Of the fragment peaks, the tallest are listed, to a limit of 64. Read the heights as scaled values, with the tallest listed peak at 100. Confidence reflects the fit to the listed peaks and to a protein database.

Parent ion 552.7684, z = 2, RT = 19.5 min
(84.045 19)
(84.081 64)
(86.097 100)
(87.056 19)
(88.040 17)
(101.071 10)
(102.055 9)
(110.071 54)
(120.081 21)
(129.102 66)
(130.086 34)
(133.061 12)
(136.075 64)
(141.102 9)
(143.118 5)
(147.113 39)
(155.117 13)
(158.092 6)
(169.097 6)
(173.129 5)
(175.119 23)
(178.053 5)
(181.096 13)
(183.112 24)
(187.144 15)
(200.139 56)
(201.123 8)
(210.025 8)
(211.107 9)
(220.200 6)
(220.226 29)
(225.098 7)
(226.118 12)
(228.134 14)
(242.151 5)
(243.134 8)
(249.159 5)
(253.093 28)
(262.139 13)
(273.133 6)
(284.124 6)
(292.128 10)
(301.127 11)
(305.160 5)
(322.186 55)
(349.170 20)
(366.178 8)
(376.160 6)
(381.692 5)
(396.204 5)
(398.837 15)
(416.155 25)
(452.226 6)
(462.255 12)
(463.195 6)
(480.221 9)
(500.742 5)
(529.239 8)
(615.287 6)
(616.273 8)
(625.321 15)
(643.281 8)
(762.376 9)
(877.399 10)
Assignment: NLDHYLSN(deam)K
Posterior probability: 0.99
Calculated monoisotopic mass: 1103.5247 Da | Precursor error: -2.3 ppm | Intensity explained: 69% | Cleavages seen: 7 of 8 | Protein: Serine/threonine protein kinase VPS15, putative (PF3D7_0823000, Q8IB64) | Protein's organism: Plasmodium falciparum | Measured neutral mass: 1103.522 Da | Order taken from the database: N1-L2
Matched peaks: [(147.113, "y1 +K"), (262.139, "y2 +N(deam)"), (349.170, "y3 +S"), (462.255, "y4 +L"), (625.321, "y5 +Y"), (762.376, "y6 +H"), (381.692, "y6++"), (877.399, "y7 +D"), (228.134, "b2 +NL"), (480.221, "b4 +DH"), (643.281, "b5 +Y"), (129.102, "y1-H2O"), (130.086, "y1-NH3"), (211.107, "b2-NH3"), (463.195, "b4-NH3"), (87.056, "a1"), (200.139, "a2"), (452.226, "a4"), (615.287, "a5"), (173.129, "internal LS-CO"), (183.112, "internal LS-H2O"), (201.123, "internal LS"), (225.098, "internal DH-CO"), (253.093, "internal DH"), (273.133, "internal HY-CO"), (301.127, "internal HY"), (366.178, "internal LDH"), (416.155, "internal DHY"), (529.239, "internal LDHY"), (84.081, "Imm-K-NH3"), (86.097, "Imm-L/I"), (88.040, "Imm-D"), (110.071, "Imm-H"), (136.075, "Imm-Y")]

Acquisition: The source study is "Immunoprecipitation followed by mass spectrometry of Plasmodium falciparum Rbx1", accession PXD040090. Organism(s): Plasmodium falciparum 3D7. Sample conditions: treatment: Myc-Trap immunoprecipitation; extract: anti-Myc immunoprecipitate eluate. The protease used was trypsin. Instrument: Q Exactive HF (fragmentation by HCD).